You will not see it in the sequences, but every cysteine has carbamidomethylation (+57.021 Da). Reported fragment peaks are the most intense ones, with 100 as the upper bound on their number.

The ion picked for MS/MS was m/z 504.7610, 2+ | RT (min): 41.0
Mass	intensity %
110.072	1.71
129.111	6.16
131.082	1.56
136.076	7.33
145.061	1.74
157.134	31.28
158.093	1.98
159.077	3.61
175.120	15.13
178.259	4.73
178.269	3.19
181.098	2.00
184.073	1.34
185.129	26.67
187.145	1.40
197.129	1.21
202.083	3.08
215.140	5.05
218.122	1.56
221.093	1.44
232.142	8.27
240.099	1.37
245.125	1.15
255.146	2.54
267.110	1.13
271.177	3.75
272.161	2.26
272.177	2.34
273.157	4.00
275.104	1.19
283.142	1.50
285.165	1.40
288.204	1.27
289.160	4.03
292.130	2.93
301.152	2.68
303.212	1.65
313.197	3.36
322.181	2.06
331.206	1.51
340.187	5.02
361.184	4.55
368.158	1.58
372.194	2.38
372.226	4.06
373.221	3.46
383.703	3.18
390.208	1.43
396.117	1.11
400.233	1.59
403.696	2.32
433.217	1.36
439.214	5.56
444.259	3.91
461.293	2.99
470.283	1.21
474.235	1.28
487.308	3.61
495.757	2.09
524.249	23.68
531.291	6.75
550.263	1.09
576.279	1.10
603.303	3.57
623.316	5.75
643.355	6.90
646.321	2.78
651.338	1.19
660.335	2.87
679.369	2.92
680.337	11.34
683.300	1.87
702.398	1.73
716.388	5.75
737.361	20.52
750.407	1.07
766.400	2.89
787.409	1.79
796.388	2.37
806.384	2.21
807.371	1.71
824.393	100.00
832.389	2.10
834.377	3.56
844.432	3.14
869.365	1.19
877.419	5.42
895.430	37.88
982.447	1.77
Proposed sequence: IASGGVYEGR
Certainty: high
Chemical formula: C43H69N13O15 | Mass error: +3.8 ppm | Intensity explained: 67% | Cleavages seen: 9 of 9 | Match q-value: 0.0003 | Protein: Hypothetical conserved protein (RHE_CH00232, Q2KDN0) | Position in protein: 194-203 | Order taken from the database: none
Ion assignments:
131.082	internal AS-CO
136.076	immonium Y
145.061	internal SG
157.134	a2
158.093	y1-NH3
159.077	internal AS
175.120	y1
184.073	internal SGG-H2O
185.129	b2
202.083	internal SGG
232.142	y2
272.161	b3
301.152	internal SGGV
361.184	y3
403.696	y8-H2O++
439.214	y9-H2O++
495.757	prec-H2O++
524.249	y4
623.316	y5
680.337	y6
737.361	y7
806.384	y8-H2O
807.371	y8-NH3
824.393	y8
877.419	y9-H2O
895.430	y9

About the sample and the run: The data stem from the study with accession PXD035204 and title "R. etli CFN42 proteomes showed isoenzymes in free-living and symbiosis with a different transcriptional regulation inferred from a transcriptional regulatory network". Taxonomy: Rhizobium etli CFN 42. Sample conditions: strain: CFN42; material: bacteroids from root nodules; setting: symbiosis with Phaseolus vulgaris; time: 18 days post-inoculation. Proteolytic enzyme: trypsin. Peptides were fragmented with HCD and the spectra were recorded on LTQ.